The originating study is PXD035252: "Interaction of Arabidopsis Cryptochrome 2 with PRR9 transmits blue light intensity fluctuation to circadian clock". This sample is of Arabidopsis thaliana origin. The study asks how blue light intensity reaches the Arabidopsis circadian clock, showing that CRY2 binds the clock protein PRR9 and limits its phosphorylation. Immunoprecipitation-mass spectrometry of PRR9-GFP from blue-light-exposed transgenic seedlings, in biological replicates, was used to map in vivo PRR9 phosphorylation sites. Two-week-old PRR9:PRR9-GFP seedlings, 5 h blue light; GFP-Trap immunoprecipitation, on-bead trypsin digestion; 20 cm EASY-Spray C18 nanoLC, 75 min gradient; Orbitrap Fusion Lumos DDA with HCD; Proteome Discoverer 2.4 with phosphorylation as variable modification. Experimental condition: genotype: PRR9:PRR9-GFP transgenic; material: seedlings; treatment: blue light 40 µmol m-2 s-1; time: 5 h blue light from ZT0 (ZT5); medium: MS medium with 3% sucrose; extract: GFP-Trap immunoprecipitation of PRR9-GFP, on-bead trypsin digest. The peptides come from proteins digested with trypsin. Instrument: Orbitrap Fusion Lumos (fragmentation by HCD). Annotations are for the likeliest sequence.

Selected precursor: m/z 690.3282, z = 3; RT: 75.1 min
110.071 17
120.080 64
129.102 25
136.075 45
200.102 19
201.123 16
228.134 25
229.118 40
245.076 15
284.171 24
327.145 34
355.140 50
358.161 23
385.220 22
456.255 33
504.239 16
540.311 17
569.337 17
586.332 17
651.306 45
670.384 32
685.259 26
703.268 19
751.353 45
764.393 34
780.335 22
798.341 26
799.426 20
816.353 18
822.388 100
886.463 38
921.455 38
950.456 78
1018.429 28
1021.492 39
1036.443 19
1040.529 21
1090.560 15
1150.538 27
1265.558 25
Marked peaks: {"y2 +HK": 284.171, "y3 +T": 385.220, "y4 +A": 456.255, "y5 +I": 569.337, "y6 +T": 670.384, "y7 +E": 799.426, "y8 +S": 886.463, "y10 +GF": 1090.560, "b6": 703.268, "b7 +I": 816.353, "b9 +YG": 1036.443, "y1-18": 129.102, "b6-18": 685.259, "b7-18": 798.341, "b9-18": 1018.429, "Imm-H": 110.071, "Imm-F": 120.080, "Imm-Y": 136.075}
Ranked matches:
1. EYDAHSIYGFSETIATHK (almost certain)
Modifications: none | Chemical formula: C93H133N23O31 | Neutral mass: 2067.963 Da | Order not shown by the fragments: E1-S6, H17-K18
Probably co-isolated: IDEAGELFEEAR (2+), giving b2 229.118, b3 358.161, y4 504.239, y5 651.306, y6 764.393, y8 950.456, y9 1021.492, y10 1150.538, y11 1265.558